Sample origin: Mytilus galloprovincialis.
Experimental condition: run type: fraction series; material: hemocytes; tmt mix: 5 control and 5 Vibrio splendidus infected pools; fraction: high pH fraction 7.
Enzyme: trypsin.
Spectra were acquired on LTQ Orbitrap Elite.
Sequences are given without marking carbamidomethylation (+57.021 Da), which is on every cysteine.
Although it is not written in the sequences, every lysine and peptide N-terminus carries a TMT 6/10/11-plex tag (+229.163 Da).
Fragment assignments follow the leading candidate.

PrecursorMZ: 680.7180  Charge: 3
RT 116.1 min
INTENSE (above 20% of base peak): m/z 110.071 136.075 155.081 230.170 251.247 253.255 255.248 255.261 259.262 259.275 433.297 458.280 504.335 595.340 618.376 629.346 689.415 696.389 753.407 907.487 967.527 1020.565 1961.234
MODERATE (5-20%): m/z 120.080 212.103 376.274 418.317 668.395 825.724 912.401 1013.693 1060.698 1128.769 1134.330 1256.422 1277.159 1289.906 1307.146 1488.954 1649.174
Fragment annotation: y1 (376.274) | y2 (433.297) | y3 (504.335) | y4 (618.376) | y5 (689.415) | b2 (458.280) | b3 (595.340) | b4 (696.389) | b5 (753.407) | b7 (907.487) | b8 (1020.565) | a4 (668.395) | int GPG (212.103) | immonium H (110.071) | intact tag (230.170)
Ranking:
1) LN[+0.9840]HTGPGILSMANAGK (0.98)
Matched intensity: 47%
Protein: Peptidyl-prolyl cis-trans isomerase (MGAL_10B026660, A0A8B6BIH5)
Position in protein: 104-119
Taxon: Mytilus galloprovincialis